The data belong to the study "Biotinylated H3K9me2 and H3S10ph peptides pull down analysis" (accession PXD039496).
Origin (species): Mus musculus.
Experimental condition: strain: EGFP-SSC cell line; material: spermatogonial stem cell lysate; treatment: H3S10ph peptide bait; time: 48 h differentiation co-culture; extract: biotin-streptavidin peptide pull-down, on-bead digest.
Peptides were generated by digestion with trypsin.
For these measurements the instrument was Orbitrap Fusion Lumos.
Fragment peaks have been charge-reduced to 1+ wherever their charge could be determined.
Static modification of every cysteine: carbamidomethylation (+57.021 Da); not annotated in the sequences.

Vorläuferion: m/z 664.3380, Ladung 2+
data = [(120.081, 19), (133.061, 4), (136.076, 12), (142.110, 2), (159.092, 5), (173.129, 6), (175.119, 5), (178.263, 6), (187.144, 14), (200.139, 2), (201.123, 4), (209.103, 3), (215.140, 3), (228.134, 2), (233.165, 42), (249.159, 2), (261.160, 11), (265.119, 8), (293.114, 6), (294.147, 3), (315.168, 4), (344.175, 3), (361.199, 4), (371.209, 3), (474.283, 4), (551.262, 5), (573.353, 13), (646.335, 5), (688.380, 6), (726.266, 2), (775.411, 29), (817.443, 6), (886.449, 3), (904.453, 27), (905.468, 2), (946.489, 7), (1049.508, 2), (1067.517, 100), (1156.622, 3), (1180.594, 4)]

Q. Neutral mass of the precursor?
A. 1326.661 Da, obtained as 2 × (m/z − 1.00728).

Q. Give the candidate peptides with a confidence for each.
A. FIYESDVLWR, 0.99

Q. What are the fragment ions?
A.
| m/z | ion |
|---|---|
| 120.081 | F immonium |
| 136.076 | Y immonium |
| 159.092 | W immonium |
| 175.119 | y1 |
| 233.165 | a2 |
| 261.160 | b2 |
| 265.119 | int YE-CO |
| 293.114 | int YE |
| 344.175 | y2-NH3 |
| 361.199 | y2 |
| 474.283 | y3 |
| 573.353 | y4 |
| 688.380 | y5 |
| 775.411 | y6 |
| 886.449 | y7-H2O |
| 904.453 | y7 |
| 1049.508 | y8-H2O |
| 1067.517 | y8 |
| 1180.594 | y9 |